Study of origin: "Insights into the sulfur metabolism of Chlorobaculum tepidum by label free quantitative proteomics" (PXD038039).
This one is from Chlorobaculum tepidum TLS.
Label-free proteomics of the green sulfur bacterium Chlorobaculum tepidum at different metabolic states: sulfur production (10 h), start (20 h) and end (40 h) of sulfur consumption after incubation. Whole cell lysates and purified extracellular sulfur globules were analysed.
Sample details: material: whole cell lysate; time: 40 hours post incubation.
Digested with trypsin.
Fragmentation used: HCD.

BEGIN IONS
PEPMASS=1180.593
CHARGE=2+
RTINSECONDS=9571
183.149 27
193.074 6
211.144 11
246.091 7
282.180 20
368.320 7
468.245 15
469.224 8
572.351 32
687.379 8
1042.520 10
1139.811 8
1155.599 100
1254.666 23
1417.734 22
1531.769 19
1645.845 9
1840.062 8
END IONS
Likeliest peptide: PIAADM[+15.9949]TLNYVPLEEDLAAAAR, 0.90
Modifications: oxidation on M6
Formula: C103H166N26O35S
Monoisotopic mass: 2359.1730 Da
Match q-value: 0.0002
Protein: Universal stress protein family (CT0797, Q8KE92)
Taxon: Chlorobaculum tepidum
Observed mass: 2359.171 Da
Order not shown by the fragments: P1-I2, A4-D5, M6-L8, P12-E15, L17-R22
Fragment annotation: y11+ (1155.599) | y6+ (572.351) | a2+ (183.149) | y12+ (1254.666) | y13+ (1417.734) | b3+ (282.180) | y14+ (1531.769) | b5+ (468.245) | b2+ (211.144) | b10-CH4SO+ (1042.520) | y7+ (687.379)